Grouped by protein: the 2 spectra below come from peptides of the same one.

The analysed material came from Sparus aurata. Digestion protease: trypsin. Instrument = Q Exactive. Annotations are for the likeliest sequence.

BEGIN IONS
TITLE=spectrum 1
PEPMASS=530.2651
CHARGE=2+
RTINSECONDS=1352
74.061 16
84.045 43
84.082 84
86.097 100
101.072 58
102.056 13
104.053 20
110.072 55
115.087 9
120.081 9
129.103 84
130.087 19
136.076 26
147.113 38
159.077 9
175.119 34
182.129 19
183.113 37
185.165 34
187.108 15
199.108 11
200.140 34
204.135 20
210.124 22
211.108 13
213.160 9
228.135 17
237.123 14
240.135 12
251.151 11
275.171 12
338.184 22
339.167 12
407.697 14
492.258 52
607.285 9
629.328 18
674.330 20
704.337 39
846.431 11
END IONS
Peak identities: 175.119 [y1]; 338.184 [y2]; 492.258 [y4]; 607.285 [y5]; 704.337 [y6]; 228.135 [b2]; 407.697 [y7-H2O^2]; 210.124 [b2-H2O]; 211.108 [b2-NH3]; 339.167 [b3-NH3]; 101.072 [a1]; 200.140 [a2]; 84.045 [Imm-Q-NH3]; 136.076 [Imm-Y]
Candidates:
* QVQPDGPYR: 0.99

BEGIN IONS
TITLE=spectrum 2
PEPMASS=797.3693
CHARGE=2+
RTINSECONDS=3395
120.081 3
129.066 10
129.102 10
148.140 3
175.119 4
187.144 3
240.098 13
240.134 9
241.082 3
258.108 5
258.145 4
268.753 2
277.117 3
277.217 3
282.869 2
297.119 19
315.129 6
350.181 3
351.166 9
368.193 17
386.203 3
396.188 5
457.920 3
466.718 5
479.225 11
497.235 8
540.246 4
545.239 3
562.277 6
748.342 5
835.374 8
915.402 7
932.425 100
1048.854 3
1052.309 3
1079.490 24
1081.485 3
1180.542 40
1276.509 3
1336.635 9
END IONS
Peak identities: 175.119 [y1]; 562.277 [y4]; 748.342 [y6]; 835.374 [y7]; 932.425 [y8]; 466.718 [y8^2]; 1079.490 [y9]; 540.246 [y9^2]; 1180.542 [y10]; 1336.635 [y12]; 258.108 [b2]; 315.129 [b3]; 915.402 [y8-NH3]; 240.098 [b2-H2O]; 241.082 [b2-NH3]; 297.119 [b3-H2O]; 396.188 [b4-H2O]; 497.235 [b5-H2O]; 240.134 [GVT-H2O internal]; 258.145 [GVT internal]; 386.203 [QGVT internal]; 120.081 [Imm-F]
Candidates:
* EQGVTFPSGEMQQR: 0.99

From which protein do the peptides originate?
Fatty acid synthase (FASN, A0A671VFH0).